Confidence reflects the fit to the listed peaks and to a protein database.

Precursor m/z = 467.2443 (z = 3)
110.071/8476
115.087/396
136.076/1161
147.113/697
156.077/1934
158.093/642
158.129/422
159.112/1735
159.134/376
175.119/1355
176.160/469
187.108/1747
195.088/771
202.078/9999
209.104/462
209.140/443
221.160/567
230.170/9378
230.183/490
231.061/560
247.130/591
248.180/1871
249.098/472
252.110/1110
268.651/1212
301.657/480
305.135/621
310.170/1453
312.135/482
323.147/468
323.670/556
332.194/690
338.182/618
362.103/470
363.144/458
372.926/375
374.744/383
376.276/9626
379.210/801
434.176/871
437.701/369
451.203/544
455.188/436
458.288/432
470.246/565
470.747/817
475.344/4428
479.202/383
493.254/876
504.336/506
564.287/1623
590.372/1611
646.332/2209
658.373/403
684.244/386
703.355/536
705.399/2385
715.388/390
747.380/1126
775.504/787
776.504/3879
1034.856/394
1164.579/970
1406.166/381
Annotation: 376.276 = y1, 475.344 = y2, 590.372 = y3, 705.399 = y4, 379.210 = b3, 493.254 = b4, 247.130 = b4++, 564.287 = b5, 323.147 = internal-HNA, 362.103 = internal-MDD, 451.203 = internal-QHNA, 110.071 = imm(H), 230.170 = cleaved tag
Peptide: IQHNAMDDVK(+229.16), confident, 99%
PTMs: a TMT 6/10/11-plex tag on K10 | Molecular formula: C56[13C]4H99N16[15N]O19S | Theoretical neutral mass: 1398.7128 Da | Precursor error: -1.3 ppm | Matched intensity: 45% | Protein match: Alpha-glucan family phosphorylase (glgP, A0A411DPW3) | Residues: 524-533 | Measured neutral mass: 1398.711 Da

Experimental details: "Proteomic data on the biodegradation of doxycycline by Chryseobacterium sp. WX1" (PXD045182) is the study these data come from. The analysed material came from Chryseobacterium sp. P567. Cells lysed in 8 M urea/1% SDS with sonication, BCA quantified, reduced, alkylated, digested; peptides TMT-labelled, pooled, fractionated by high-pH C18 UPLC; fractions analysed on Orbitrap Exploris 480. Sample details: strain: WX1; material: cells; time: 24 h; medium: doxycycline degradation medium. Protease for the digest: trypsin. Mass spectrometer: Orbitrap Exploris 480. Fragmentation method: HCD.